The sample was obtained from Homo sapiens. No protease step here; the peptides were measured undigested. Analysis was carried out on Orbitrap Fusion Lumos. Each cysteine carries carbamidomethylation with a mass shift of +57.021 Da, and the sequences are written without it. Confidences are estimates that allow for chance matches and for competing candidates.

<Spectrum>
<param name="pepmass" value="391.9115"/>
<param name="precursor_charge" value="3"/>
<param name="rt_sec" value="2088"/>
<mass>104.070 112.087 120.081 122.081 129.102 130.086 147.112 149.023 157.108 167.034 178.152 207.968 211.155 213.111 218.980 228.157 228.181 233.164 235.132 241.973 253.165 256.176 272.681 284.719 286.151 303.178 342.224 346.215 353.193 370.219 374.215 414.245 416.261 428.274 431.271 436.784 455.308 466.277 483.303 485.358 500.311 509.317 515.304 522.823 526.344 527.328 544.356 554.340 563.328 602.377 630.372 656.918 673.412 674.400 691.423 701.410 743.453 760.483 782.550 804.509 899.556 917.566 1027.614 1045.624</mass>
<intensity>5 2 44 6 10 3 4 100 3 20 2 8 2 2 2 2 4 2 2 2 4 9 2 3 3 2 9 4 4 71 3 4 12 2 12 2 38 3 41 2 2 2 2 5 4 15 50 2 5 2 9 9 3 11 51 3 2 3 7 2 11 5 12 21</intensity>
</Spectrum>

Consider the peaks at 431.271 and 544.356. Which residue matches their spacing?
The gap amounts to 113.085; the matching residue is leucine or isoleucine (L/I) at residue mass 113.084.

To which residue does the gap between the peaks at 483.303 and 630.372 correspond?
A residue mass of 147.068, that of phenylalanine (F), matches the observed gap of 147.069.

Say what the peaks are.
- 112.09: imm R-NH3
- 120.08: b2-NH3++
- 129.10: y1-H2O
- 130.09: y1-NH3
- 147.11: y1
- 228.18: a2
- 256.18: b2
- 272.68: y4++
- 342.22: a3
- 346.22: y5++
- 353.19: b3-NH3
- 370.22: b3
- 414.25: y3-NH3
- 431.27: y3
- 455.31: a4
- 466.28: b4-NH3
- 483.30: b4
- 509.32: y8++
- 526.34: y4-H2O
- 527.33: y4-NH3
- 544.36: y4
- 602.38: a5
- 630.37: b5
- 674.40: y5-NH3
- 691.42: y5
- 743.45: b6
- 804.51: y6
- 899.56: b7
- 1027.61: b8

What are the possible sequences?
1. RVNIFLRQK	99%

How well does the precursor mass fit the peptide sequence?
m/z calculated: 391.9120. Resulting error: -1.3 ppm.

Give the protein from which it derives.
Glycine receptor subunit alpha-3 (GLRA3, O75311), residues 92 to 100 (shared; other genes: 1).

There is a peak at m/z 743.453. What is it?
m/z 743.453: b6, the first 6 residues (RVNIFL), charge 1+.